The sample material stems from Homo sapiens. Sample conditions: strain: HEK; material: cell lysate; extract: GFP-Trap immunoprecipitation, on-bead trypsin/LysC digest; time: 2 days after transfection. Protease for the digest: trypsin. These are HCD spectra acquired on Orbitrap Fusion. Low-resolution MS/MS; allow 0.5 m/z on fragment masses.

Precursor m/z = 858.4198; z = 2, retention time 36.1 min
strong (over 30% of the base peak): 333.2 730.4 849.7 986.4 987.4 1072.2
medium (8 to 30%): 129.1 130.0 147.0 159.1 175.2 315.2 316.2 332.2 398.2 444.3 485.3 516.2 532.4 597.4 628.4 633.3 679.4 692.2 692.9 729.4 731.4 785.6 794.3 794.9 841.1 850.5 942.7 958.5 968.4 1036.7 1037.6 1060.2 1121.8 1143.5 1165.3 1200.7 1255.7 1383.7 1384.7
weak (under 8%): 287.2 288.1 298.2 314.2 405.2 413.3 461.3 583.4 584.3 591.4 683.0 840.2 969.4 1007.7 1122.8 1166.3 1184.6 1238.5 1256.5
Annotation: y_1 +K 147.0, y_2 +W 333.2, y_3 +Q 461.3, y_4 +A 532.4, y_5 +T 633.3, y_6 +P 730.4, y_9 +HGI 1037.6, y_10++ +R 597.4, b_5 679.4, b_8 +HGI 986.4, b_10 +PT 1184.6, b_11 +A 1255.7, b_11++ 628.4, b_12 +Q 1383.7, y_1-H2O 129.1, y_2-H2O 315.2, y_2-NH3 316.2, y_3-NH3 444.3, y_7-H2O++ 413.3, b_8-H2O 968.4, b_11-NH3 1238.5, p-H2O++ 849.7, W immonium 159.1, y_6 isotope 731.4, b_8 isotope 987.4, b_11 isotope 1256.5, b_12 isotope 1384.7
Peptide: EFMDRHGIPTAQWK 99%
PTMs: none | Calculated mass: 1714.8250 Da | Precursor error: +0.1 ppm | Share of listed intensity explained: 56% | Bond coverage: 8 of 13 | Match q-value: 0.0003 | Source protein: Trifunctional purine biosynthetic protein adenosine-3 (GART, P22102)